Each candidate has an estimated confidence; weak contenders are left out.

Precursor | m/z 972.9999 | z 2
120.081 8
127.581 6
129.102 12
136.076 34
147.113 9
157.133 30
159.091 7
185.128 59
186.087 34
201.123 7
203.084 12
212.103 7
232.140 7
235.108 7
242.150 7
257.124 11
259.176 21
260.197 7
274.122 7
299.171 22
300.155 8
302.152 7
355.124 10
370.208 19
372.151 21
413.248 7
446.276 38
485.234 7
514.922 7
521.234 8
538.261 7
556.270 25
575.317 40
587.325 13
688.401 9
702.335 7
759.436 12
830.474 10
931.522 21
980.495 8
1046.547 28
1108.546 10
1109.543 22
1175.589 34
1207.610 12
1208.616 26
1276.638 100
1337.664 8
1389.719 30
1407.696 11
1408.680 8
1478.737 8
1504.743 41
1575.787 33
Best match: ALGQADITEDTAAIEWIK
Match probability: 99%
Intensity explained: 70%
Cleavages seen: 16 of 17
Measured neutral mass: 1943.985 Da
Ions assigned: 129.102 -> y1-H2O, 147.113 -> y1, 157.133 -> a2, 159.091 -> imm. W, 185.128 -> b2, 186.087 -> int(GQ), 242.150 -> b3, 257.124 -> int(GQA), 260.197 -> y2, 299.171 -> int(LGQ), 300.155 -> int(ADI), 370.208 -> b4, 372.151 -> int(GQAD), 446.276 -> y3, 538.261 -> b6-H2O, 556.270 -> b6, 575.317 -> y4, 688.401 -> y5, 759.436 -> y6, 830.474 -> y7, 931.522 -> y8, 1046.547 -> y9, 1175.589 -> y10, 1276.638 -> y11, 1389.719 -> y12, 1504.743 -> y13, 1575.787 -> y14

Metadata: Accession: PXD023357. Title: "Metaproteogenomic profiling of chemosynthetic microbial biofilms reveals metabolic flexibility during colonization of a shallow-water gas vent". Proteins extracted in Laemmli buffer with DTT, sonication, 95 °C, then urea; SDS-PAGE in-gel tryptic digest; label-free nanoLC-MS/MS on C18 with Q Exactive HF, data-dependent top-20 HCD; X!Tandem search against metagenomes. Sample conditions: organism: microbial mat metagenome (Epsilon- and Gammaproteobacteria); material: filamentous microbial biofilm; setting: shallow-water marine gas vent, about 3 m depth; extract: total protein, Laemmli buffer and urea, in-gel trypsin digest; method: label-free nanoLC-MS/MS, C18, Q Exactive HF, data-dependent acquisition. The enzyme used for digestion was trypsin.